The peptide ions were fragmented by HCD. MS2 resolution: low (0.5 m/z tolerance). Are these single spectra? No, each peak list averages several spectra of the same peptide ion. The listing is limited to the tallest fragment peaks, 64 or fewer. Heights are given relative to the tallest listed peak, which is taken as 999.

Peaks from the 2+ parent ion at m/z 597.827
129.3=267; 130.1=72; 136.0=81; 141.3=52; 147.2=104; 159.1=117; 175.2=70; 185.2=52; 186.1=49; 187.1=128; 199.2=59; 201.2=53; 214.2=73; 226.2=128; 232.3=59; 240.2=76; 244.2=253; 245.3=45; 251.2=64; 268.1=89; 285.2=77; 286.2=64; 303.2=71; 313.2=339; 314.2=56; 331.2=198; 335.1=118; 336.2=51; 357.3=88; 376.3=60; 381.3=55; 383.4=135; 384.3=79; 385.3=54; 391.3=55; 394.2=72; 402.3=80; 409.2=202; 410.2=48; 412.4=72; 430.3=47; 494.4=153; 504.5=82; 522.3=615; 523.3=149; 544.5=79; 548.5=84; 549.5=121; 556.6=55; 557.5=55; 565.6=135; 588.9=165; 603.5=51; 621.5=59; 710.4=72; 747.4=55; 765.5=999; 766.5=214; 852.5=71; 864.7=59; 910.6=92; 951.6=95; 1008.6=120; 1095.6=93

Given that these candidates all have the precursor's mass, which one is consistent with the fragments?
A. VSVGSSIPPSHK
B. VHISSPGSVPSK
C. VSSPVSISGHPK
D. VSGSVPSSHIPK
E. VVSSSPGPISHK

The peptide is VSGSVPSSHIPK (D). The b and y ions that match come to 12 for A, 10 for B, 11 for C, 16 for D and 6 for E.

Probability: 99%
Ion assignments: y1-NH3 (130.1), y1 (147.2), a2 (159.1), b2 (187.1), b3-H2O or y2-H2O (226.2), b3 or y2 (244.2), a4 (303.2), b4-H2O (313.2), b4 (331.2), y3 (357.3), y7++ (383.4), a5 (402.3), b5-H2O (412.4), b5 (430.3), y4 (494.4), y11++ (548.5), prec-H2O++ (588.9), y7-H2O (747.4), y7 (765.5), y7 iso1 (766.5), y8 (864.7), y9 or b10 (951.6), y10 (1008.6), y11 (1095.6)